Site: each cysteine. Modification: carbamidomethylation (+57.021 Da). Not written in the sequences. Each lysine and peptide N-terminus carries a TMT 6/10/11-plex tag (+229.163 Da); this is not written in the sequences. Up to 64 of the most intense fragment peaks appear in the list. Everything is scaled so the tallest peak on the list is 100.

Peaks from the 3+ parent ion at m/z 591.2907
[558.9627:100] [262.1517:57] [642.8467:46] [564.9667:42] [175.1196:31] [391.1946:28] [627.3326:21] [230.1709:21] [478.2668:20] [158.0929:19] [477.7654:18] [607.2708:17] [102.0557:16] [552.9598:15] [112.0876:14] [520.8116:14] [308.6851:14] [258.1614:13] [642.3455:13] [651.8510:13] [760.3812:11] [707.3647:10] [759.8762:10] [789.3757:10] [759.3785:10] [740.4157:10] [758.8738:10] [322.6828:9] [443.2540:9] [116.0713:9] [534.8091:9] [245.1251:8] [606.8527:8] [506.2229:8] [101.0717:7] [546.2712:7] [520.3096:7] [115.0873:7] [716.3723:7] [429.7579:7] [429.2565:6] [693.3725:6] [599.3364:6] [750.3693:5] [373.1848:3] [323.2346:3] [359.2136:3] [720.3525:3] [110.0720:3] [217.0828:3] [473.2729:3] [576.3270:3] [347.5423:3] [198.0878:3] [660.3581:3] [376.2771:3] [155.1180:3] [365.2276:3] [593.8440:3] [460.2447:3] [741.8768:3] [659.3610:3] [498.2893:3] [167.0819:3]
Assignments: {"y1 +R": 175.1196, "y2 +S": 262.1517, "y3 +E": 391.1946, "y4 +D": 506.2229, "y5 +T": 607.2708, "y6 +I": 720.3525, "b1 +E": 359.2136, "b2++ +R": 258.1614, "b3++ +E": 322.6828, "b5++ +IQ": 443.2540, "y1-NH3": 158.0929, "y2-NH3": 245.1251, "y3-H2O": 373.1848, "y7-H3PO4": 789.3757, "b2-NH3": 498.2893, "b3-NH3": 627.3326, "b4-NH3": 740.4157, "b6-H3PO4++": 477.7654, "b9-H3PO4++": 642.3455, "imm. Q": 101.0717, "imm. E": 102.0557, "imm. R-NH3": 112.0876, "tag ion": 230.1709, "b6-H3PO4++ M+1": 478.2668}
Match: EREIQS(+79.97)ITDESR
Reliability: 99%
Mods: phosphorylation on S6
Formula: C66[13C]4H120N20[15N]O30P
Calculated monoisotopic mass: 1770.8352 Da
Explained intensity: 46%
Bond coverage: 10 of 11
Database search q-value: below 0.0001
Protein match: Solute carrier family 12 member 5 (Slc12a5, Q91V14)
Residues: 950-961
Observed mass: 1770.850 Da

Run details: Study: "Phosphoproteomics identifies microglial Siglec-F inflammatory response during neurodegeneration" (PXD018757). This one is from Mus musculus. Sample conditions: method: TMT labelled, phosphopeptide enrichment, LC-MS/MS. Proteolysis was carried out with trypsin. The spectra were recorded with HCD fragmentation.